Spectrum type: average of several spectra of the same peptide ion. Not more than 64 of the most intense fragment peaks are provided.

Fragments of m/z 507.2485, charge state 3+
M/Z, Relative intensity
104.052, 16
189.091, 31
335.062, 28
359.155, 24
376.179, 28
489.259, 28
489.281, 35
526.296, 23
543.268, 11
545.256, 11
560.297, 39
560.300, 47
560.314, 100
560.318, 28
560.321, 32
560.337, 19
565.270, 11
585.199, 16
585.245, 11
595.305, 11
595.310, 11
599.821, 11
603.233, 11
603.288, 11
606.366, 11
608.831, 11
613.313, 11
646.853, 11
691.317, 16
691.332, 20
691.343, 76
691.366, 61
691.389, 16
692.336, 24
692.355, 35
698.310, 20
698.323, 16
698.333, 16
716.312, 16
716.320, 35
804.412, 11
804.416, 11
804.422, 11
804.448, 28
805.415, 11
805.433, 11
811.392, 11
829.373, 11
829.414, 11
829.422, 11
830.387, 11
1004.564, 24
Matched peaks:
mz,ion
376.179,y3
489.259,y4
560.300,y5
691.343,y6
804.422,y7
1004.564,y9
560.297,y10^2
608.831,y11^2
603.233,b6
716.312,b7
829.414,b8
359.155,y3-NH3
543.268,y5-NH3
599.821,y11-H2O^2
585.199,b6-H2O
698.310,b7-H2O
811.392,b8-H2O
189.091,a2
526.296,int(PDSLL)
104.052,immonium M
692.336,y6 iso1
805.415,y7 iso1
805.433,y7 iso1
Proposed peptides: {"DTSPDSLLMALNDK": "confident, 99%"}
Stretches of unproven order: D1-S3, N12-K14

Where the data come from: Sample source (organism): Zea mays. Fragmentation technique: CID.